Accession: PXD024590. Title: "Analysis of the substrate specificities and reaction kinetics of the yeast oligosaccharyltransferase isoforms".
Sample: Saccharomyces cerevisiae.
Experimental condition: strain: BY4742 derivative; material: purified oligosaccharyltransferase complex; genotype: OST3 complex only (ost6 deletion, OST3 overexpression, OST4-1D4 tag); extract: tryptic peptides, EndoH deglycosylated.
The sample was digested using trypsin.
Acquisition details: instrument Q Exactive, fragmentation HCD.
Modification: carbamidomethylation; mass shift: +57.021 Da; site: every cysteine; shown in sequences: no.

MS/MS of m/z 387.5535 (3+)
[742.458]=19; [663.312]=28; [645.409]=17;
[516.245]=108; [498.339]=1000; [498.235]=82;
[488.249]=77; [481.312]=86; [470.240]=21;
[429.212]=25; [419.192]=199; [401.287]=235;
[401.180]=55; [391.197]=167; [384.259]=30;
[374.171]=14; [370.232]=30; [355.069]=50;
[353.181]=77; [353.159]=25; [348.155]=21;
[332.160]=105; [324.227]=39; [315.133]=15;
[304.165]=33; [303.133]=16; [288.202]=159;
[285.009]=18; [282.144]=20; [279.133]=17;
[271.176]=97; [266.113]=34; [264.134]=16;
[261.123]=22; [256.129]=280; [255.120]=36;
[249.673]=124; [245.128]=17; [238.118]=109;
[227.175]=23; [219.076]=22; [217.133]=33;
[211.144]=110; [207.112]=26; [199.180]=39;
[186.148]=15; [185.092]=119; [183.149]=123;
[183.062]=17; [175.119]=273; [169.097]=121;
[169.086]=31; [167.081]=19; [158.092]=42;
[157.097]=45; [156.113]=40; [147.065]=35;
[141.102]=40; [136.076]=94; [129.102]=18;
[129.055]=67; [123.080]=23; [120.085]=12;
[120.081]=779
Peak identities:
* 175.119 = y1
* 288.202 = y2
* 401.287 = y3
* 498.339 = y4
* 249.673 = y4++
* 645.409 = y5
* 742.458 = y6
* 185.092 = b2
* 256.129 = b3
* 419.192 = b4
* 516.245 = b5
* 663.312 = b6
* 158.092 = y1-NH3
* 271.176 = y2-NH3
* 384.259 = y3-NH3
* 481.312 = y4-NH3
* 167.081 = b2-H2O
* 238.118 = b3-H2O
* 401.180 = b4-H2O
* 498.235 = b5-H2O
* 157.097 = a2
* 391.197 = a4
* 488.249 = a5
* 141.102 = internal PA-CO
* 169.097 = internal PA
* 183.149 = internal PL-CO
* 199.180 = internal LL-CO
* 211.144 = internal PL
* 217.133 = internal PF-CO
* 227.175 = internal LL
* 245.128 = internal PF
* 261.123 = internal YP
* 324.227 = internal PLL
* 332.160 = internal PAY
* 429.212 = internal PAYP
* 120.081 = imm. F
* 136.076 = imm. Y
Proposed peptides:
  SPAYPFPLLR (confidence 0.98)
Modifications: none | Calculated monoisotopic mass: 1159.6390 Da | Precursor error: -0.3 ppm | Bond coverage: 8 of 9 | Neutral mass: 1159.639 Da | Order not fixed by the main ion series: S1-P2